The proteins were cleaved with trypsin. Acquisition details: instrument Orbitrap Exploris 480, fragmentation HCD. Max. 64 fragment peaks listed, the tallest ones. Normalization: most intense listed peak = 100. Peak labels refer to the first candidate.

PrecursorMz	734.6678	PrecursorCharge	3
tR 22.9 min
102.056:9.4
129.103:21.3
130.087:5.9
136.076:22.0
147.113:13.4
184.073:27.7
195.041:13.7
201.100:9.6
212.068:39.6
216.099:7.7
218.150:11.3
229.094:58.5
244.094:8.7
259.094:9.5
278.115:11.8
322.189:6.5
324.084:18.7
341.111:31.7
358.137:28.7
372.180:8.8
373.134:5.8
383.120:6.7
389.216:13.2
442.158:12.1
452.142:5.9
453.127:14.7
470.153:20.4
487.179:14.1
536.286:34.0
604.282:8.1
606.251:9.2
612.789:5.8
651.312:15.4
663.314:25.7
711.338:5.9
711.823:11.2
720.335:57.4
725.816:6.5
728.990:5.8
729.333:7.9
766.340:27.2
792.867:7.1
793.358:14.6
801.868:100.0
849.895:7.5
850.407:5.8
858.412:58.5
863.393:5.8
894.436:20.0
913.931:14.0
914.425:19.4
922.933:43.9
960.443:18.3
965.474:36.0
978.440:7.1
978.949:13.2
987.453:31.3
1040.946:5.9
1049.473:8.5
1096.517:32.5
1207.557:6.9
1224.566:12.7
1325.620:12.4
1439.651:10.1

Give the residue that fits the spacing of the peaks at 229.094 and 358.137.
A residue mass of 129.043, that of glutamate (E), matches the observed gap of 129.043.

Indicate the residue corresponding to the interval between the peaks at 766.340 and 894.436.
A residue mass of 128.095, that of lysine (K), matches the observed gap of 128.096.

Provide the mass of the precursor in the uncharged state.
2200.982 Da [(m/z − 1.00728) × 3].

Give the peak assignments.
imm E 102.056
y1-H2O 129.103
y1-NH3 130.087
imm Y 136.076
y1 147.113
a2 201.100
b2-NH3 212.068
int(NT) 216.099
y2 218.150
b2 229.094
int(NE) 244.094
int(EE) 259.094
int(YN) 278.115
b3-NH3 341.111
b3 358.137
int(EEL) 372.180
int(NEE) 373.134
y4 389.216
b4-NH3 470.153
b4 487.179
y5 536.286
y11-NH3^2 604.282
y11^2 612.789
y6 651.312
y12^2 663.314
y13-NH3^2 711.823
y13^2 720.335
precursor-NH3^3 728.990
y7 766.340
y14-H2O^2 792.867
y14-NH3^2 793.358
y14^2 801.868
y15-NH3^2 849.895
y15^2 858.412
y8 894.436
y16-H2O^2 913.931
y16-NH3^2 914.425
y16^2 922.933
y9 965.474
y17-H2O^2 978.440
y17-NH3^2 978.949
y17^2 987.453
y10 1096.517
y11-NH3 1207.557
y11 1224.566
y12 1325.620

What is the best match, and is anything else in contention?
  NNEELYNTQMAKDDFGNAK: 99%

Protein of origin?
Cell division protein FtsZ (ftsz2, Q6LX52, Methanococcus maripaludis), residues 11 to 29.

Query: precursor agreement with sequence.
The m/z should be 734.6638 in theory, so the error is +5.5 ppm.